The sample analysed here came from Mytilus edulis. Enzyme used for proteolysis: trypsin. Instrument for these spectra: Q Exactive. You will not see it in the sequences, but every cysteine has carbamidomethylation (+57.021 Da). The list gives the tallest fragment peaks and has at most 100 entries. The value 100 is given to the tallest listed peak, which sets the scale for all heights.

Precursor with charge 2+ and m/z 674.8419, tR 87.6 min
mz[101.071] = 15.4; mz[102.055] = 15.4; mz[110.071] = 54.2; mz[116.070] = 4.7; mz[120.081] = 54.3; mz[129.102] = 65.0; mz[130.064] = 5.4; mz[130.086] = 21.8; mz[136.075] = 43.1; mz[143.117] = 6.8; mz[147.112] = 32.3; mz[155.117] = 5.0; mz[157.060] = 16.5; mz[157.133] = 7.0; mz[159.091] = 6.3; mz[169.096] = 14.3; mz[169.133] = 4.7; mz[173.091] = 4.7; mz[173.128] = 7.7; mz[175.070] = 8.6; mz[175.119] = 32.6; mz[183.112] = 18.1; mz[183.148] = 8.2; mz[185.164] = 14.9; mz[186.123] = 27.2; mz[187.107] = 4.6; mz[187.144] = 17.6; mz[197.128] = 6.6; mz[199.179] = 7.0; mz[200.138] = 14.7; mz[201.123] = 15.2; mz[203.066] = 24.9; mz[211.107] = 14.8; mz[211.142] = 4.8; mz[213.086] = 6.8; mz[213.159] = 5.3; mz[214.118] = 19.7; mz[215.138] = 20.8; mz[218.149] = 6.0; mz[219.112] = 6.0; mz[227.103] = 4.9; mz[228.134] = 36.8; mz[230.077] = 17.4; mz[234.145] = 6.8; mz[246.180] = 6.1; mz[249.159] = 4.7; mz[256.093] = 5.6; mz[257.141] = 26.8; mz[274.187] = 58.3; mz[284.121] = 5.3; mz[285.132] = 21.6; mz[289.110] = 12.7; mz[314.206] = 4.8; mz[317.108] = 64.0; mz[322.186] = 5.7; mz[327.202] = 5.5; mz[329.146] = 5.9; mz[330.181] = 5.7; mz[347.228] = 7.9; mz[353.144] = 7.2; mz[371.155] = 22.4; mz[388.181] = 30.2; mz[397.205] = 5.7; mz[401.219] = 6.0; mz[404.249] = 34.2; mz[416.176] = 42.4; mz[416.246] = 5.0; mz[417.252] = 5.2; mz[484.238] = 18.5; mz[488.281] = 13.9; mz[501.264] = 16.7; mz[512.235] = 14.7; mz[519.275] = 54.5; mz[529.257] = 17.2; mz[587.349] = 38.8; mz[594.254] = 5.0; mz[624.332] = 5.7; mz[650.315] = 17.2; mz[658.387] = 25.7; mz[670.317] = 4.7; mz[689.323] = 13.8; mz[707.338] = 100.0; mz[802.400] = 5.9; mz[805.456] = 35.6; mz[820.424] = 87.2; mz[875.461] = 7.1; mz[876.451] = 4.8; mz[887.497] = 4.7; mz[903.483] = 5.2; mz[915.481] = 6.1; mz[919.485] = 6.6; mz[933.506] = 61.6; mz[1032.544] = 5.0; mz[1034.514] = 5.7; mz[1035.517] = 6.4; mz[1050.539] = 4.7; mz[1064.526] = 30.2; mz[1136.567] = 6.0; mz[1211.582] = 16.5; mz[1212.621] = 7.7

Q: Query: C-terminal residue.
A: Lysine, K.

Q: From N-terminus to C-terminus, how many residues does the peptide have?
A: Residue count: 13.

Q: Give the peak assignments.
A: 147.112 (y1), 246.180 (y2), 347.228 (y3), 404.249 (y4), 519.275 (y5), 650.315 (y6), 707.338 (y7), 820.424 (y8), 933.506 (y9), 203.066 (b2), 317.108 (b3), 416.176 (b4), 529.257 (b5), 129.102 (y1-H2O), 130.086 (y1-NH3), 501.264 (y5-H2O), 689.323 (y7-H2O), 512.235 (b5-NH3), 624.332 (b6-H2O), 175.070 (a2), 289.110 (a3), 388.181 (a4), 327.202 (internal NVL), 329.146 (internal DNV)

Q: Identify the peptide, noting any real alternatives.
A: SDNVLLGMN[Deamidated]GTVK (secure, 99%)

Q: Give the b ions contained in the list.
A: b2, b3, b4 and b5.